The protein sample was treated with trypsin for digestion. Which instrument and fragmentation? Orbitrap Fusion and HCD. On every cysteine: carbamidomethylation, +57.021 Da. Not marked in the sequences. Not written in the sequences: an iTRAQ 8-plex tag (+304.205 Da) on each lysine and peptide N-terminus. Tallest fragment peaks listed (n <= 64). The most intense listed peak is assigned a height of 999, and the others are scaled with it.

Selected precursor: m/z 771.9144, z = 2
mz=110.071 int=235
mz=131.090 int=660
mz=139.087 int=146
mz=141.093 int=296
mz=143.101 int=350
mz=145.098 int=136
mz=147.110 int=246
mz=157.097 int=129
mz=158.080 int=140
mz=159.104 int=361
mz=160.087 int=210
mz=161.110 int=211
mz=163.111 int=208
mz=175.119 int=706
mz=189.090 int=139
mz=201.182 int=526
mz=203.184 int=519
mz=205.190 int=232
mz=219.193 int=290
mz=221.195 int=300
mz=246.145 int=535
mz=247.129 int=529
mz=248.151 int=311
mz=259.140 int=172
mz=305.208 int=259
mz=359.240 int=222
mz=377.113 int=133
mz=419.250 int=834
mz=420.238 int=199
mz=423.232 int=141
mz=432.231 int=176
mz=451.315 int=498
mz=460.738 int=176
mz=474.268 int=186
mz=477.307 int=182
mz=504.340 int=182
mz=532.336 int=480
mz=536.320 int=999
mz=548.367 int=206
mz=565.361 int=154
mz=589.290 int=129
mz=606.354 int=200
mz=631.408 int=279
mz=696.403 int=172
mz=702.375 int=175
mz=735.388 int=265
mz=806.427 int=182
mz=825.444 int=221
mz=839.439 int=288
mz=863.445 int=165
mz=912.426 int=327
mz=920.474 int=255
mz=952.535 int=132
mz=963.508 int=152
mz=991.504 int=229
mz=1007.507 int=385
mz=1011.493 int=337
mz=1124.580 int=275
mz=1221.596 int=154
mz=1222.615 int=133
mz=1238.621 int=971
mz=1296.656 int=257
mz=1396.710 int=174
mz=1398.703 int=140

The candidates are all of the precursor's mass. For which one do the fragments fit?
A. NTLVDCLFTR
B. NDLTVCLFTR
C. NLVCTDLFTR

Option C.

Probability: 0.99
Labelled peaks: 175.12 = y1 +R; 423.23 = y3 +FT; 536.32 = y4 +L; 912.43 = y7 +CTD; 1011.49 = y8 +V; 1124.58 = y9 +L; 419.25 = b1 +N; 532.34 = b2 +L; 631.41 = b3 +V; 1007.51 = b6 +CTD; 259.14 = y2-17; 504.34 = a2; 377.11 = int CTD